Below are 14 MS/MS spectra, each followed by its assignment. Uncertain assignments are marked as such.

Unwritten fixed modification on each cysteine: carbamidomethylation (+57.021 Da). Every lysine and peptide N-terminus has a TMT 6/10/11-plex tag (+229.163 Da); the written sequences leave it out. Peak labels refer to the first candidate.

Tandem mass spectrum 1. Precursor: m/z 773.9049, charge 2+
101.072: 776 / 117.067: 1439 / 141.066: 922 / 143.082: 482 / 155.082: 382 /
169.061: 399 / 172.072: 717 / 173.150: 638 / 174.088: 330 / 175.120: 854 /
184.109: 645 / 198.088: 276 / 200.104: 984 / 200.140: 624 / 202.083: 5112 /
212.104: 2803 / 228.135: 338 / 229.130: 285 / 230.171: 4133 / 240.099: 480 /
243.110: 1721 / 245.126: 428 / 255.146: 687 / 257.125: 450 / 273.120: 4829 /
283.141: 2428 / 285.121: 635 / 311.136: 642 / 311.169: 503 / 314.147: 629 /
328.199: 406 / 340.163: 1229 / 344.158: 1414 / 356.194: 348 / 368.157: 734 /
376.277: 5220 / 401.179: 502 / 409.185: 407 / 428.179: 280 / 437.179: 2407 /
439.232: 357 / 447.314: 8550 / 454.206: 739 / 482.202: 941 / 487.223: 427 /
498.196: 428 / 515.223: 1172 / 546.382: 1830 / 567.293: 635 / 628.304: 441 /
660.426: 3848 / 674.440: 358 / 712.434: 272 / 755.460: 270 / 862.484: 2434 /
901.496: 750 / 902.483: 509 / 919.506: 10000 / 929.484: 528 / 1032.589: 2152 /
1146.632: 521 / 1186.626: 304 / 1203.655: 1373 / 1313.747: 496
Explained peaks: no assignments
Assignment: not identified

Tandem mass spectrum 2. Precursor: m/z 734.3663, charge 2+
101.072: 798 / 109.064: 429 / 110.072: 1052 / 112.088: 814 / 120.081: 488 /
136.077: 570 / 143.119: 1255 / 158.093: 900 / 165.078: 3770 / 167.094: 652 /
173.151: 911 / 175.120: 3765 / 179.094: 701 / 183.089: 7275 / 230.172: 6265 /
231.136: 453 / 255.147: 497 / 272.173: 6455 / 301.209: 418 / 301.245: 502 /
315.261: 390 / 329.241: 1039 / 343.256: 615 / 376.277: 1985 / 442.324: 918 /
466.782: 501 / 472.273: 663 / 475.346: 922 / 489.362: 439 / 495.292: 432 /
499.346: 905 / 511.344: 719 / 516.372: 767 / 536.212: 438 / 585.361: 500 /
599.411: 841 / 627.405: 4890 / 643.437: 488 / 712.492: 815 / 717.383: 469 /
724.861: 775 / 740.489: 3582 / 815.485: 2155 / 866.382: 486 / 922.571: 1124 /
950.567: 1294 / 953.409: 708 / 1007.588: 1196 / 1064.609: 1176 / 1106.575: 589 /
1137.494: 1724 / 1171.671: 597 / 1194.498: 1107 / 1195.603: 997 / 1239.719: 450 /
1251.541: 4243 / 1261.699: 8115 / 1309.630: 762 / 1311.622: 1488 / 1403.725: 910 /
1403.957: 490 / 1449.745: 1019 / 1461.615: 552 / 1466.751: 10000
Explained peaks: no assignments
Assignment: none found

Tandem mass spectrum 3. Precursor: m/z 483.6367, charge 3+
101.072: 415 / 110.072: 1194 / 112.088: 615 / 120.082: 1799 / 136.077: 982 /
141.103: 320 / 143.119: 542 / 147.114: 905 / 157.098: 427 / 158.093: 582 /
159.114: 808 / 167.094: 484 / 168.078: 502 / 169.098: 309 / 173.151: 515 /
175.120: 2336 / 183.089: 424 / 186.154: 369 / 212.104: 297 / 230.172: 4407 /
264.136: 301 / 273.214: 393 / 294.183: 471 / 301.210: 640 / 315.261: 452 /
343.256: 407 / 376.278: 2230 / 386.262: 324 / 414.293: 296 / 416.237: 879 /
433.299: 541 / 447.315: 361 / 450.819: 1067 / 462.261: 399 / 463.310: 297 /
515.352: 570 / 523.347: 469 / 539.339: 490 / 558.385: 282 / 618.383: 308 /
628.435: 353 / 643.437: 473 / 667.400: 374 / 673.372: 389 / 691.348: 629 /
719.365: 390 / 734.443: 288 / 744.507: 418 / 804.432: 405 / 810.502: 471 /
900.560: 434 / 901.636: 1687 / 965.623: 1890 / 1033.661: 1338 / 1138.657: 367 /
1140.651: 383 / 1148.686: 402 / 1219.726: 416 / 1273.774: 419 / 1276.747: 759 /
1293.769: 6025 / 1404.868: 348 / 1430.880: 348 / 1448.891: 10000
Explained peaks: 175.12 [y1+ +R]; 1033.66 [y7+]; 1148.69 [y8+ +D]; 301.21 [b1+ +A]; 416.24 [b2+ +D]; 691.35 [b5+ +TSS]; 804.43 [b6+ +L]; 158.09 [y1-NH3+]; 515.35 [y2-NH3+]; 628.44 [y3-NH3+]; 414.29 [y5-H2O++]; 273.21 [a1+]; 1448.89 [parent+]; 112.09 [Imm-R-NH3]; 230.17 [cleaved tag]
Assignment: ADTSSLIKR
Confidence: 0.50

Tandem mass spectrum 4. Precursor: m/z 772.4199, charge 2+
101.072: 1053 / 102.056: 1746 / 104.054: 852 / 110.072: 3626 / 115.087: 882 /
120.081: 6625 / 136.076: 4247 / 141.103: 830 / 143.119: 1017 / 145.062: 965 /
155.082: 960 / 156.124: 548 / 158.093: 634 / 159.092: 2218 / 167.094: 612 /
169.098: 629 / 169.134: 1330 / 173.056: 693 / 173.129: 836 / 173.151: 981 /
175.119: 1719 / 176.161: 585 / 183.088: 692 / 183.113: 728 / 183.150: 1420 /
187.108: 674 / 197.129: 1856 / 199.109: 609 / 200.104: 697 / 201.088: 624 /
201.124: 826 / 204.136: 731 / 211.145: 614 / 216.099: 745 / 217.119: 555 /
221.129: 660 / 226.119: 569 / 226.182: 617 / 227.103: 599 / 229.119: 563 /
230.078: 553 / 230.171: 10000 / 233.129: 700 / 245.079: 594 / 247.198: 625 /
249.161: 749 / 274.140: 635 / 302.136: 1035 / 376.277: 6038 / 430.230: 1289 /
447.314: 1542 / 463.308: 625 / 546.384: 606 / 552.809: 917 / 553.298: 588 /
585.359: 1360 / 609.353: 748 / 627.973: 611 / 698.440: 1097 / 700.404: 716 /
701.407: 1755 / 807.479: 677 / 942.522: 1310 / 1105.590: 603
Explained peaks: no assignments
Assignment: unassigned

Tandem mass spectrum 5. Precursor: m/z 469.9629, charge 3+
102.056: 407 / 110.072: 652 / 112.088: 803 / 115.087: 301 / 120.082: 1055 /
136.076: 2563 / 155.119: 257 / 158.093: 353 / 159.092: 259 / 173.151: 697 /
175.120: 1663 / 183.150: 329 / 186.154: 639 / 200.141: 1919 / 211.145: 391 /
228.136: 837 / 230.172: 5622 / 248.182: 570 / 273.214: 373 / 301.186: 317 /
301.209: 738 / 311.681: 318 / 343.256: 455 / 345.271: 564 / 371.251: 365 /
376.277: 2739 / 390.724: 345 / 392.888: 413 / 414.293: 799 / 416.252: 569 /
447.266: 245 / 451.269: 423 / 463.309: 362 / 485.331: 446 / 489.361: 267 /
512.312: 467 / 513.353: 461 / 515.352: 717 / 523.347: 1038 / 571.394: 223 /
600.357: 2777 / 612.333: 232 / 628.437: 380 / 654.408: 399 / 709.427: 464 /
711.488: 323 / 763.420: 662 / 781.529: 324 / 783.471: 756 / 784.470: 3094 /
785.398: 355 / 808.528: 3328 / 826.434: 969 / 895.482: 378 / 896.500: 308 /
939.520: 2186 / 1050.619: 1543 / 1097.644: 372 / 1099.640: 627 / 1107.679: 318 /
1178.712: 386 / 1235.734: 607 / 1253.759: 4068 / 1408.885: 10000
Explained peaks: 376.28 [y1+ +K]; 808.53 [y4+ +YLR]; 1107.68 [y7+ +IAD]; 301.21 [b1+ +A]; 414.29 [b2+ +I]; 485.33 [b3+ +A]; 600.36 [b4+ +D]; 763.42 [b5+ +Y]; 515.35 [y2-NH3+]; 628.44 [y3-NH3+]; 273.21 [a1+]; 112.09 [Imm-R-NH3]; 136.08 [Imm-Y]; 230.17 [cleaved tag]
Assignment: AIADYLRK
Confidence: 0.90

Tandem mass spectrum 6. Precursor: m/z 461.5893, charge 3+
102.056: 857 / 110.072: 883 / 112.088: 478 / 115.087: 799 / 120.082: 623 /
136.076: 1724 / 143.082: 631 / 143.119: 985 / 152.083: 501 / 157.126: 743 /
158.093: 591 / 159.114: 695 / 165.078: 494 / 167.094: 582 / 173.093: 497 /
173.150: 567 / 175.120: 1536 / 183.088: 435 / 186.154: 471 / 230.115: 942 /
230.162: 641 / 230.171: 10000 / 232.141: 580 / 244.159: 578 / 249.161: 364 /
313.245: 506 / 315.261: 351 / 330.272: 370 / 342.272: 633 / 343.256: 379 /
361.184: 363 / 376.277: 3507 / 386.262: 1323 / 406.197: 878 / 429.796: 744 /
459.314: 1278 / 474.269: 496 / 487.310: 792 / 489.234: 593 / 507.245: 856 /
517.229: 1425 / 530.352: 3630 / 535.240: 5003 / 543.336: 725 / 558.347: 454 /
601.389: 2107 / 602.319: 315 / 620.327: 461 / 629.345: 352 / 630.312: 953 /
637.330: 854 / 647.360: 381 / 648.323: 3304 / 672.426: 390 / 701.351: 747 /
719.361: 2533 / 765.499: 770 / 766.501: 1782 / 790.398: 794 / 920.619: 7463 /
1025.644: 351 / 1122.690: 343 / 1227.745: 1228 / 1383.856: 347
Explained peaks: no assignments
Assignment: no confident match

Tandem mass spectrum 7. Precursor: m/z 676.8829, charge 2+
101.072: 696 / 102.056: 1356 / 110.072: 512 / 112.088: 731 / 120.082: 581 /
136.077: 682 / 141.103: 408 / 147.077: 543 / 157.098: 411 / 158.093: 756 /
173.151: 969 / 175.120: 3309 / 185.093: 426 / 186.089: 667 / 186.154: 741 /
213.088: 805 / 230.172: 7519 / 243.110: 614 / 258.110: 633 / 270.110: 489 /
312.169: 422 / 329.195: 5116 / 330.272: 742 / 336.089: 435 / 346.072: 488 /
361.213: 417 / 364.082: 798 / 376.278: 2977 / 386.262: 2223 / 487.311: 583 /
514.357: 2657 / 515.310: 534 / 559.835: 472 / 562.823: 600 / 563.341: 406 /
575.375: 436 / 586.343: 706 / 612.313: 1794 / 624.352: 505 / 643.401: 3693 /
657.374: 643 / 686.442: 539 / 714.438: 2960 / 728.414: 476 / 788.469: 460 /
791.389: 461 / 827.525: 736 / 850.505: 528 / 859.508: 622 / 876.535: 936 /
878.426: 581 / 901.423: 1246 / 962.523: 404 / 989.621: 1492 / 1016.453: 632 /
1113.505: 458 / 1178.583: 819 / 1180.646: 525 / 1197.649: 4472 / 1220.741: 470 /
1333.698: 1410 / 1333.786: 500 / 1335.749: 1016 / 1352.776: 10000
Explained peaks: 376.28 [y1+ +K]; 791.39 [b5+]; 878.43 [b6+ +S]; 102.06 [Imm-E]; 120.08 [Imm-F]; 230.17 [cleaved tag]
Assignment: GNFENSVK
Confidence: 0.45

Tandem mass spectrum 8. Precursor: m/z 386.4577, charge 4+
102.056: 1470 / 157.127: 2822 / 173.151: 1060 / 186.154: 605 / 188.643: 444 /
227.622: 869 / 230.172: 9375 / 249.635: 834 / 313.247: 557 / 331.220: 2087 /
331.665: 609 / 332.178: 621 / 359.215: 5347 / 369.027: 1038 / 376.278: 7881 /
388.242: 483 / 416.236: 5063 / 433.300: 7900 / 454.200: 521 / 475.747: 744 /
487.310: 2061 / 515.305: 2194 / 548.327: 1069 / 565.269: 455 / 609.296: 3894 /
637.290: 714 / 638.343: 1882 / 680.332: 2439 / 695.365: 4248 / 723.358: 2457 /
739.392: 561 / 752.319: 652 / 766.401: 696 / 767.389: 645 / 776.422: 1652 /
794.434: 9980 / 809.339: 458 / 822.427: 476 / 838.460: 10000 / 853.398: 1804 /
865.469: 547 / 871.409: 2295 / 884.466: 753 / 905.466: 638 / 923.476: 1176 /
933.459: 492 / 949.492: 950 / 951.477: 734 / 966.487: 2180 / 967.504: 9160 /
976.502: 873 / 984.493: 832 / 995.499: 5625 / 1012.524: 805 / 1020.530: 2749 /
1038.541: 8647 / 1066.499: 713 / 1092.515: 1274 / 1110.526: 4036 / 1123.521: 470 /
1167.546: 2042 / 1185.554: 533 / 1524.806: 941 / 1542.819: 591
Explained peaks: no assignments
Assignment: none found

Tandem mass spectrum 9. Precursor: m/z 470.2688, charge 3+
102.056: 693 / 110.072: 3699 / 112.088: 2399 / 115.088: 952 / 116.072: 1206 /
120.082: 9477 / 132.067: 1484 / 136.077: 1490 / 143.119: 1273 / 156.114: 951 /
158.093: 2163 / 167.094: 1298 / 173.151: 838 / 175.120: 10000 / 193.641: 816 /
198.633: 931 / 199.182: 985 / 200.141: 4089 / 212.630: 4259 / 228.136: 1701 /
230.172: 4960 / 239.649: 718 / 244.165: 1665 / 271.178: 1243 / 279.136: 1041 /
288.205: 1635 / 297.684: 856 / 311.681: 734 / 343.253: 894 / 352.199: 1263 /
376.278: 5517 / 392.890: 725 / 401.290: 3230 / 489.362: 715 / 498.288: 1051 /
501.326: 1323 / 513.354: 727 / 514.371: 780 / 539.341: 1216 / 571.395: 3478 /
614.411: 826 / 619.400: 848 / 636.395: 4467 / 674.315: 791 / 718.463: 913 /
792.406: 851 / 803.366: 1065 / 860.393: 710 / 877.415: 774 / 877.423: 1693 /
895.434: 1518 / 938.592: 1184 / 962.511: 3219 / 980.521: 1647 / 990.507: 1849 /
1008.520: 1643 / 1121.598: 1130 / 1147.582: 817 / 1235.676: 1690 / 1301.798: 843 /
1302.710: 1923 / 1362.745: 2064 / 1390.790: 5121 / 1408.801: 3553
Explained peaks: no assignments
Assignment: unassigned

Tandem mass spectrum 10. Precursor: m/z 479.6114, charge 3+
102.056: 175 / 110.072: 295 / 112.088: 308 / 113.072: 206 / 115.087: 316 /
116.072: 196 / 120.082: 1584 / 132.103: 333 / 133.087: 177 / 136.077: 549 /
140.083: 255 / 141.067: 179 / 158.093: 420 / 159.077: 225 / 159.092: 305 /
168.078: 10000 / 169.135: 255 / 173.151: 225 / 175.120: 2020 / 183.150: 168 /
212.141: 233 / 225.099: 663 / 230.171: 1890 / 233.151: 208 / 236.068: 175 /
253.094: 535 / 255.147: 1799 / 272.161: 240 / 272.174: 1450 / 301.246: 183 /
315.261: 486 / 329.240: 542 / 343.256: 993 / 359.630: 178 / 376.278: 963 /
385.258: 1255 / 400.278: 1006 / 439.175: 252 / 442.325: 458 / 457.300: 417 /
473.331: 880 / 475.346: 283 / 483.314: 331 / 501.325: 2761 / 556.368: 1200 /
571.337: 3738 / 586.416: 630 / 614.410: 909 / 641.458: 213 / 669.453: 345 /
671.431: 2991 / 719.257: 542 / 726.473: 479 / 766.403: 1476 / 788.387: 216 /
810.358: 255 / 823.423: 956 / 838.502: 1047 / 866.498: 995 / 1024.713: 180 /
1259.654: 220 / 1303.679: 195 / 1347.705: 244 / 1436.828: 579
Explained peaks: 175.12 [y1+ +R]; 343.26 [b1+ +I]; 556.37 [b4+ +AAA]; 669.45 [b5+ +I]; 726.47 [b6+ +G]; 158.09 [y1-NH3+]; 315.26 [a1+]; 641.46 [a5+]; 1436.83 [parent+]; 110.07 [Imm-H]; 112.09 [Imm-R-NH3]; 230.17 [cleaved tag]
Assignment: IAAAIGQHDRR
Confidence: 0.50

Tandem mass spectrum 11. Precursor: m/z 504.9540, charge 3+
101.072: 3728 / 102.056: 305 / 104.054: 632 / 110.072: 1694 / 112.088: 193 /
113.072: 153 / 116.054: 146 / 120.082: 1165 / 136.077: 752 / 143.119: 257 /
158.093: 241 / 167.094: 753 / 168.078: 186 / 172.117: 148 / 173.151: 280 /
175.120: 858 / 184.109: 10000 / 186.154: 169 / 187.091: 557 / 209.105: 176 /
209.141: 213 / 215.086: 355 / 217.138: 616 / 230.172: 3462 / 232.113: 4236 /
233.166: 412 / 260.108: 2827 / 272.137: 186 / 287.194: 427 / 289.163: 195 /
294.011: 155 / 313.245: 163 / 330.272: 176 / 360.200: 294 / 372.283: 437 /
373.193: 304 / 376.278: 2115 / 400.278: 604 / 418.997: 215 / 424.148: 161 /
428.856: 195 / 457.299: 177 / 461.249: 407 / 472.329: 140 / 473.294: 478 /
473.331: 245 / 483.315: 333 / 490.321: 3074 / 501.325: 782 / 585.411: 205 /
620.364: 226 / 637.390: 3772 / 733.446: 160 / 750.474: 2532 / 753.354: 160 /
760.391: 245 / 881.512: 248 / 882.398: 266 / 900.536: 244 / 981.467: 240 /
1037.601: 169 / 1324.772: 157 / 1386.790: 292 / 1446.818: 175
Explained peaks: no assignments
Assignment: unassigned

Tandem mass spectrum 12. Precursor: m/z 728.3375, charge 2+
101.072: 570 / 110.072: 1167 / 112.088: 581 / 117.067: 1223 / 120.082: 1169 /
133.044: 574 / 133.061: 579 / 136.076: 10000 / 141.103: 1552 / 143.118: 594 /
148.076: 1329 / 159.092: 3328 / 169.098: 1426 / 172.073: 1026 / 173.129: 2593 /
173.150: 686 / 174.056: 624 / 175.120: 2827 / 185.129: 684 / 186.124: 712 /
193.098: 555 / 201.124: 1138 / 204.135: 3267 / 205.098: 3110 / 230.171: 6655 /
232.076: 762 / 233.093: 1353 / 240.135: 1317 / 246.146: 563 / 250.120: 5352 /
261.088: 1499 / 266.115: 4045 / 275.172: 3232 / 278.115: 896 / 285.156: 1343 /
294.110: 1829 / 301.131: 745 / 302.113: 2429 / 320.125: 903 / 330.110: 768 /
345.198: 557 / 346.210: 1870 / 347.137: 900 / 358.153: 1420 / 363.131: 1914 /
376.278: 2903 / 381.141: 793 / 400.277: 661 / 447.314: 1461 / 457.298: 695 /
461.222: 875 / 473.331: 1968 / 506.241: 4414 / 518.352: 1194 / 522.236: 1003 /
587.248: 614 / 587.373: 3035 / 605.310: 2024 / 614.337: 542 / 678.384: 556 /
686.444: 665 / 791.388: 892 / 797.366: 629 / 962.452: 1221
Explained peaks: no assignments
Assignment: no reliable match

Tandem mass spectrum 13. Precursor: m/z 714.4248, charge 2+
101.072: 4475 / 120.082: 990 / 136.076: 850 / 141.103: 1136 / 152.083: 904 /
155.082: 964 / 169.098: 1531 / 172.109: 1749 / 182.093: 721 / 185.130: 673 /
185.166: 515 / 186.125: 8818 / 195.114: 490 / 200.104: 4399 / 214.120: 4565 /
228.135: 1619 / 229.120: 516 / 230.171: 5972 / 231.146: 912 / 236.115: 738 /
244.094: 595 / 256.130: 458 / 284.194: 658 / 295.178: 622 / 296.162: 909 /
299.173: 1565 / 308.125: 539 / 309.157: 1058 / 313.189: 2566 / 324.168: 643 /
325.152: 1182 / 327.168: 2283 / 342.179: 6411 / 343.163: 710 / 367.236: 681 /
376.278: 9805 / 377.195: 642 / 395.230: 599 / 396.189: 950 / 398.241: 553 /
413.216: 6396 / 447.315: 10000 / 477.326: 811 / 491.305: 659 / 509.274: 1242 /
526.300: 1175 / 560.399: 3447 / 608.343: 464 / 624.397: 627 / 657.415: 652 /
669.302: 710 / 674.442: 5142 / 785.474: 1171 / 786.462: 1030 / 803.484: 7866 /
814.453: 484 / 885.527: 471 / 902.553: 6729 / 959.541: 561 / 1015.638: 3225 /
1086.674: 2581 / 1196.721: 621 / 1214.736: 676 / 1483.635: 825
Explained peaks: no assignments
Assignment: unknown

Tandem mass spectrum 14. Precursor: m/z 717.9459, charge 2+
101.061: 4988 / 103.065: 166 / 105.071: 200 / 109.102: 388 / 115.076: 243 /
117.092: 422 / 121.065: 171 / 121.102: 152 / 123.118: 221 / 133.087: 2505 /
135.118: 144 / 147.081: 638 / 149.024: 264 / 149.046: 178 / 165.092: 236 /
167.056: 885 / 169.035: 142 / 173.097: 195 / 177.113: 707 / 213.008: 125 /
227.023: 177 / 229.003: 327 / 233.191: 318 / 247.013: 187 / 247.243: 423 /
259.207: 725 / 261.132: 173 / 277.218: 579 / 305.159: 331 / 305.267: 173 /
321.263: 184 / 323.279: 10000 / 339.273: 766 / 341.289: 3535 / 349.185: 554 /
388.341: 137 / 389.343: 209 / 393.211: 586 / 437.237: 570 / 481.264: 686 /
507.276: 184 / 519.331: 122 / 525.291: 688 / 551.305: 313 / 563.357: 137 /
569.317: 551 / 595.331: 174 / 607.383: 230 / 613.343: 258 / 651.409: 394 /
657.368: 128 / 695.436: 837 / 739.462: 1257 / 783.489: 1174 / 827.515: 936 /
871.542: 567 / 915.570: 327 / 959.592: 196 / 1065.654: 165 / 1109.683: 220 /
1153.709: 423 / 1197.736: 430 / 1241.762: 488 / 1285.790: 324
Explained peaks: no assignments
Assignment: unassigned

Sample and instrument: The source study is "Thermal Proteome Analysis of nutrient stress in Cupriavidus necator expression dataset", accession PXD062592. Origin (species): Cupriavidus necator H16. Cleaved with trypsin. Spectrometer: Q Exactive. Multiply charged fragments may be listed at their singly charged m/z, since the data were charge-deconvoluted.